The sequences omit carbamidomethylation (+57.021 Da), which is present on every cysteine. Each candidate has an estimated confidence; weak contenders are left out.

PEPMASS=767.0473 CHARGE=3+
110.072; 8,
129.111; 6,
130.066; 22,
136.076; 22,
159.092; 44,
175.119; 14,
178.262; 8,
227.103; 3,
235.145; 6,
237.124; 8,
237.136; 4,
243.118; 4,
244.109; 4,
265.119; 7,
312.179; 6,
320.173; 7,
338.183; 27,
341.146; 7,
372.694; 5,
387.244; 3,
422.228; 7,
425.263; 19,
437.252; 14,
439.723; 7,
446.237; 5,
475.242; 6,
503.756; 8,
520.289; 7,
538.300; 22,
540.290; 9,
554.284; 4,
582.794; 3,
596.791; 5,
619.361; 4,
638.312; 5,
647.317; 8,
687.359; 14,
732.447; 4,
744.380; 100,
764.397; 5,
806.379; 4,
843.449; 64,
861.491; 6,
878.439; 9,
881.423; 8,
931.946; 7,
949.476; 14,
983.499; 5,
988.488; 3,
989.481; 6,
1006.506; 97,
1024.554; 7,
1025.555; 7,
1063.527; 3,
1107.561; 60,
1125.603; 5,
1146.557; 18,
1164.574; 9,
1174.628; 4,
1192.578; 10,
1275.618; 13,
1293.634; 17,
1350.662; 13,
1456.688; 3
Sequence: VTHVTPENAGWTYVGFDLHR (near certain)
Modified residues: none; Monoisotopic mass: 2298.1182 Da; Intensity explained: 84%; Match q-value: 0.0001; Protein: Myo-inositol catabolism protein (iolB, Q2KAJ1); Protein positions: 15-34; Protein's organism: Rhizobium etli; Stretches of unproven order: V1-H3, P6-E7
Annotation: {"110.072": "H immonium", "136.076": "Y immonium", "159.092": "W immonium", "175.119": "y1", "227.103": "internal PE", "237.124": "internal TY-CO", "237.136": "internal HV", "244.109": "internal GW", "265.119": "internal TY", "312.179": "y2", "320.173": "b3-H2O", "338.183": "b3", "341.146": "internal PEN", "372.694": "y6²⁺", "422.228": "y7²⁺", "425.263": "y3", "437.252": "b4", "439.723": "b8²⁺", "475.242": "b9²⁺", "503.756": "b10²⁺", "520.289": "b5-H2O", "538.300": "b5", "540.290": "y4", "554.284": "y9²⁺", "596.791": "b11²⁺", "638.312": "b12-H2O²⁺", "647.317": "b12²⁺", "687.359": "y5", "744.380": "y6", "764.397": "b7", "843.449": "y7", "878.439": "b8", "881.423": "y15²⁺", "931.946": "y16²⁺", "949.476": "b9", "988.488": "b10-H2O", "1006.506": "b10", "1107.561": "y9", "1192.578": "b11", "1275.618": "b12-H2O", "1293.634": "b12", "1350.662": "y11", "1456.688": "b13"}

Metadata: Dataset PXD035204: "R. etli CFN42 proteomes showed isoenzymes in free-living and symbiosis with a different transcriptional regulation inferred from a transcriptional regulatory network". The analysed material came from Rhizobium etli CFN 42. Experimental condition: strain: CFN42; material: free-living cells; setting: free-living culture; time: 6 h growth; medium: minimal medium with ammonium chloride and succinate. Peptides were generated by digestion with trypsin. Recorded with HCD fragmentation (instrument: LTQ).